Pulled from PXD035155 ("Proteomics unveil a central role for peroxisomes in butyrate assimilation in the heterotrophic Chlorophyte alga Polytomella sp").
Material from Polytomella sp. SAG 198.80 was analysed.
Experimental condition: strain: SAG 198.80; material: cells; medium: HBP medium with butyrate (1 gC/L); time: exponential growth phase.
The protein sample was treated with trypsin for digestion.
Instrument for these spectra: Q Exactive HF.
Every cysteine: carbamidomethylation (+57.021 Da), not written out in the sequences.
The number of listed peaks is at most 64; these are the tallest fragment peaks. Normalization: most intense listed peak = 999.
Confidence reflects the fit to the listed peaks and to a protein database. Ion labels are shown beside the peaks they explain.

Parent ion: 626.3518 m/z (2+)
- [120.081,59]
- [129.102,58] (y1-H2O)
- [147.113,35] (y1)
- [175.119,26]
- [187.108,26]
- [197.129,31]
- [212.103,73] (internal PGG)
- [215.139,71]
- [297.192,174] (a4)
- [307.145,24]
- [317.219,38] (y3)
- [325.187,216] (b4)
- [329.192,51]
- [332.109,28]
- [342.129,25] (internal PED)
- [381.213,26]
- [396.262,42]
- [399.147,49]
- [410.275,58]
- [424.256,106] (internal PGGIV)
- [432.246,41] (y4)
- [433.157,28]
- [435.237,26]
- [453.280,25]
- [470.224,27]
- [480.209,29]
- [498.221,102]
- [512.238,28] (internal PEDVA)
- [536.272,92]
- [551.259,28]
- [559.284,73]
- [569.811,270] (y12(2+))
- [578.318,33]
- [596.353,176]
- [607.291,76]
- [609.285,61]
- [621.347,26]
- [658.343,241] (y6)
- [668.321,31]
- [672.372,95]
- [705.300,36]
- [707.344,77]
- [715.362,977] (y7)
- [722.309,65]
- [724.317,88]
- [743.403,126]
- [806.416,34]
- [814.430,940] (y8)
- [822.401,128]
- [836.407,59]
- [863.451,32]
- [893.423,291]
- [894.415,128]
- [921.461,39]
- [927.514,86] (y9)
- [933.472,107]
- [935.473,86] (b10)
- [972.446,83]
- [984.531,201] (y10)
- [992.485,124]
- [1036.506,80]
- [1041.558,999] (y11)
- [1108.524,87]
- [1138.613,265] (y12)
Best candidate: IPGGIVGPEDVAK (99%)
Modifications: none
Chemical formula: C56H94N14O18
Monoisotopic mass: 1250.6871 Da
Backbone bonds with an ion: 10 of 12
Observed mass: 1250.689 Da
Residues whose order the peaks leave open: P8-E9, V11-A12